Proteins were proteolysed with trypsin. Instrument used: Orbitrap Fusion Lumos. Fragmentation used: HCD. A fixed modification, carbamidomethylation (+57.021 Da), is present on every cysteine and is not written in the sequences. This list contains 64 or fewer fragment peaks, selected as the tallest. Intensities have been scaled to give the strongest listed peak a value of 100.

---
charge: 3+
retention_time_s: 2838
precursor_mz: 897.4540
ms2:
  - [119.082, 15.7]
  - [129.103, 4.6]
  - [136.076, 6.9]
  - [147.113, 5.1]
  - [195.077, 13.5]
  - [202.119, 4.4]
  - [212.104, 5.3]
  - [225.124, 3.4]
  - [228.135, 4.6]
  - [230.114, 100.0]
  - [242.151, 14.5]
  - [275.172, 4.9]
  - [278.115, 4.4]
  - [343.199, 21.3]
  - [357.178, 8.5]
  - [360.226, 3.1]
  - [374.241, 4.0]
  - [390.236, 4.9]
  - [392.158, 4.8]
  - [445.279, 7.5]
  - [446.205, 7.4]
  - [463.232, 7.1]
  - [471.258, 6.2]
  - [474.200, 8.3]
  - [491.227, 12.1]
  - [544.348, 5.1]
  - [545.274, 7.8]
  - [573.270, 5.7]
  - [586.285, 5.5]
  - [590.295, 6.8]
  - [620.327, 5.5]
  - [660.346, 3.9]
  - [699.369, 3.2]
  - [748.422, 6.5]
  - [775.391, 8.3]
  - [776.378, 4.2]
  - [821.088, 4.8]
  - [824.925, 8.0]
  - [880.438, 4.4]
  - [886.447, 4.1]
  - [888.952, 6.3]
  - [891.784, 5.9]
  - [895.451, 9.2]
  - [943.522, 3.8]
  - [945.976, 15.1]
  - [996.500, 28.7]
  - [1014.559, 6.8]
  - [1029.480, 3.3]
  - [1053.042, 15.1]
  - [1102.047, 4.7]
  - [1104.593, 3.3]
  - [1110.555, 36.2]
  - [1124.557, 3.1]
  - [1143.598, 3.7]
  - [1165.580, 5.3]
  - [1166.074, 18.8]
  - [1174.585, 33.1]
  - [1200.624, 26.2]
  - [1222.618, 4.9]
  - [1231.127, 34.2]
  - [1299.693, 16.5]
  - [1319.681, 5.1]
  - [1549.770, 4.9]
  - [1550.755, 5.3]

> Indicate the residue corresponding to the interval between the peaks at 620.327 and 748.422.
Taking the difference yields 128.095, in agreement with lysine (K), residue mass 128.095.

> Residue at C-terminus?
K, lysine.

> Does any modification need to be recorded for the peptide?
None.

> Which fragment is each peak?
129.103 [y(1)-H2O] | 147.113 [y(1)] | 202.119 [a(2)] | 212.104 [b(2)-H2O] | 228.135 [QV internal] | 230.114 [b(2)] | 242.151 [QI internal] | 343.199 [b(3)] | 357.178 [IQD internal] | 390.236 [y(4)] | 471.258 [b(4)] | 586.285 [b(5)] | 620.327 [y(6)] | 660.346 [y(12)++] | 699.369 [b(6)] | 748.422 [y(7)] | 775.391 [y(14)++] | 821.088 [y(22)+++] | 824.925 [y(15)++] | 880.438 [y(16)-NH3++] | 888.952 [y(16)++] | 891.784 [prec-NH3+++] | 945.976 [y(17)++] | 996.500 [y(18)++] | 1053.042 [y(19)++] | 1102.047 [y(20)-NH3++] | 1104.593 [y(10)] | 1110.555 [y(20)++] | 1124.557 [b(10)-NH3] | 1165.580 [y(21)-H2O++] | 1166.074 [y(21)-NH3++] | 1174.585 [y(21)++] | 1222.618 [y(22)-NH3++] | 1231.127 [y(22)++] | 1319.681 [y(12)] | 1549.770 [y(14)]

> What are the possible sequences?
TQIQDLTNQVTESQEQVKTETAAK
How sure: confident